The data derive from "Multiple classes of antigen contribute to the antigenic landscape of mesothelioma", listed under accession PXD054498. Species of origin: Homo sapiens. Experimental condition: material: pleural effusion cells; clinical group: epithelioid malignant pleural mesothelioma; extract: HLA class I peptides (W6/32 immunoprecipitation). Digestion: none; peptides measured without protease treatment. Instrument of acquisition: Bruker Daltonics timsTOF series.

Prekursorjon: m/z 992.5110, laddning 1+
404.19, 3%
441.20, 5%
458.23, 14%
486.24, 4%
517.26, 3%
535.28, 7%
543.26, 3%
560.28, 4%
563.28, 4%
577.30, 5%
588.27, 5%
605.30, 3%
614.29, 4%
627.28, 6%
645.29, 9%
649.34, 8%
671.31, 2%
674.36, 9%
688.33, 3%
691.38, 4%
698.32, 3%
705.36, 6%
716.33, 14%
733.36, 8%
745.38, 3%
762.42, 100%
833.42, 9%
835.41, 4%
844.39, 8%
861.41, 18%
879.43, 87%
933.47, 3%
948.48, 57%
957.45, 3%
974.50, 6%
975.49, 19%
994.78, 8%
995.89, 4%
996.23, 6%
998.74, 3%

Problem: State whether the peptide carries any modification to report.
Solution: Nope.

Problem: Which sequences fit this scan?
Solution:
1. TEARFGAQL, 0.99

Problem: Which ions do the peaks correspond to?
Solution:
  535.28 y5
  691.38 y6
  762.42 y7
  458.23 b4
  605.30 b5
  733.36 b7
  861.41 b8
  674.36 y6-17
  745.38 y7-17
  441.20 b4-17
  588.27 b5-17
  645.29 b6-17
  716.33 b7-17
  844.39 b8-17
  577.30 a5
  705.36 a7
  833.42 a8
  974.50 precursor-18
  975.49 precursor-17
  404.19 int(FGAQ)

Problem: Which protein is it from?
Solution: Keratin, type I cytoskeletal 19 (KRT19, P08727), residues 327 to 335.

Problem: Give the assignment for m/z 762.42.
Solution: The identity of the m/z 762.42 peak is y7: the last 7 residues (ARFGAQL), charge 1+.